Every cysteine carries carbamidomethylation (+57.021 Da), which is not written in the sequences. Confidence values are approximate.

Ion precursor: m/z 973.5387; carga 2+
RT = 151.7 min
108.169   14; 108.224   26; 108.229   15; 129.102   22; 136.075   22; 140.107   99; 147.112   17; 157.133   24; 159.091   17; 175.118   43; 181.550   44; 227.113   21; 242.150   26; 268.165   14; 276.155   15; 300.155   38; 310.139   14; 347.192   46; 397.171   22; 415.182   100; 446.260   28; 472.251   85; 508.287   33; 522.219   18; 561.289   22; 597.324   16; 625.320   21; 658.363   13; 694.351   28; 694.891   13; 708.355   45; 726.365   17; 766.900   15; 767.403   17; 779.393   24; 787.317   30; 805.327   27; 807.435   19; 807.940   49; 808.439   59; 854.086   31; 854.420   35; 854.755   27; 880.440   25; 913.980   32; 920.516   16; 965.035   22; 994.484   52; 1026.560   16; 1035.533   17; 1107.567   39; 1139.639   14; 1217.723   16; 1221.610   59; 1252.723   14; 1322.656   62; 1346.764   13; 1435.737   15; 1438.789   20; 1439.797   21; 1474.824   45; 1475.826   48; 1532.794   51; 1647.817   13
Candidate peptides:
1. SRLDQELK(+56.03)LIGEYGLR, probability 90%
Calculated monoisotopic mass: 1945.0633 Da
Error: -0.2 ppm
Bonds covered: 8 of 15
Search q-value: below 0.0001
Source protein: Small ribosomal subunit protein uS4 (RPS9, P46781)
Position in protein: 23-38
Species: Homo sapiens
Interpreted peaks:
108.169   14 <none>; 108.224   26 <none>; 108.229   15 <none>; 129.102   22 <none>; 136.075   22 <Imm-Y>; 140.107   99 <none>; 147.112   17 <none>; 157.133   24 <none>; 159.091   17 <none>; 175.118   43 <y1>; 181.550   44 <none>; 227.113   21 <b2-NH3>; 242.150   26 <none>; 268.165   14 <none>; 276.155   15 <none>; 300.155   38 <internal IGE>; 310.139   14 <none>; 347.192   46 <none>; 397.171   22 <none>; 415.182   100 <none>; 446.260   28 <none>; 472.251   85 <b4>; 508.287   33 <y4>; 522.219   18 <none>; 561.289   22 <none>; 597.324   16 <none>; 625.320   21 <none>; 658.363   13 <none>; 694.351   28 <y6>; 694.891   13 <none>; 708.355   45 <none>; 726.365   17 <none>; 766.900   15 <none>; 767.403   17 <none>; 779.393   24 <none>; 787.317   30 <none>; 805.327   27 <none>; 807.435   19 <y7>; 807.940   49 <none>; 808.439   59 <none>; 854.086   31 <none>; 854.420   35 <none>; 854.755   27 <none>; 880.440   25 <none>; 913.980   32 <none>; 920.516   16 <y8>; 965.035   22 <none>; 994.484   52 <none>; 1026.560   16 <b8>; 1035.533   17 <none>; 1107.567   39 <none>; 1139.639   14 <b9>; 1217.723   16 <y10>; 1221.610   59 <none>; 1252.723   14 <b10>; 1322.656   62 <none>; 1346.764   13 <y11>; 1435.737   15 <none>; 1438.789   20 <b12>; 1439.797   21 <b12 iso1>; 1474.824   45 <y12>; 1475.826   48 <y12 iso1>; 1532.794   51 <none>; 1647.817   13 <none>

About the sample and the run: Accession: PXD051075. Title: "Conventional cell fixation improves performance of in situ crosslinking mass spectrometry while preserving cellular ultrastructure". Organisms in this study: Escherichia coli and Homo sapiens. Live, formaldehyde-fixed or fixed+permeabilized A549 cells labeled with 1 mM NHS ester for 30 min, Tris-quenched, formaldehyde reversed by boiling, SP3 cleanup, trypsin digest, C18 ZipTip; nanoLC C18 50 cm, Orbitrap Eclipse DDA stepped HCD. Experimental condition: strain: A549; material: cells; treatment: 4% formaldehyde fixation; dose: 1 mM labeling reagent; time: 30 min labeling; medium: Ham's F-12K with 10% FBS. Cleavage enzyme: trypsin. The instrument in this experiment was Orbitrap Eclipse; ions were fragmented by HCD.